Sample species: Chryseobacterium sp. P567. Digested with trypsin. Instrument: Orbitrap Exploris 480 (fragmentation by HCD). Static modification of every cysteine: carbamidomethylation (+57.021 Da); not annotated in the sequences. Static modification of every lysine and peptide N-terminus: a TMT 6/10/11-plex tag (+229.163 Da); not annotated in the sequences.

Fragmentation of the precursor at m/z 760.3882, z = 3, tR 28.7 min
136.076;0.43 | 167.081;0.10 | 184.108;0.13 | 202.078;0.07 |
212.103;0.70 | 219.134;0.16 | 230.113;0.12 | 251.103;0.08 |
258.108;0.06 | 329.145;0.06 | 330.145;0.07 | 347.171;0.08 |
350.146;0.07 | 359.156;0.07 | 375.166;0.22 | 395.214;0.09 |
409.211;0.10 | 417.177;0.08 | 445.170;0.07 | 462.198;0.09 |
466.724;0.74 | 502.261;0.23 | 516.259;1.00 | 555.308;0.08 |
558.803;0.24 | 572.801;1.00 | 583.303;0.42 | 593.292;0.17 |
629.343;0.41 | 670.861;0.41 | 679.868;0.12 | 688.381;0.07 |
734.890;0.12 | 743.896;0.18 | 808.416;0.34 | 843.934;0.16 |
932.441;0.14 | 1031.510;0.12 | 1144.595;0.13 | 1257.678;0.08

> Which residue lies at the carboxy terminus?
Leucine or isoleucine (L/I)

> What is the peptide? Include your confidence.
ESHPHDVIITQEAPNYSL, firm, 99%

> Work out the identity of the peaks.
y2 (219.134); y5 (593.292); b3 (583.303); b5^2 (409.211); b6 (932.441); b6^2 (466.724); b7 (1031.510); b7^2 (516.259); b8 (1144.595); b8^2 (572.801); b9 (1257.678); b9^2 (629.343); b10^2 (679.868); b11^2 (743.896); b12^2 (808.416); b13^2 (843.934); b10-H2O^2 (670.861); b11-H2O^2 (734.890); a3 (555.308); internal PN-CO (184.108); internal PN (212.103); internal TQ (230.113); internal YS (251.103); internal QE (258.108); internal QEA (329.145); internal PHD (350.146); internal TQE (359.156); internal PNY (375.166); internal PNYS (462.198); Y immonium (136.076)

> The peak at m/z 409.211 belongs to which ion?
For m/z 409.211, the assignment is b5^2: the first 5 residues (ESHPH), charge 2+.

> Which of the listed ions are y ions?
y2 and y5.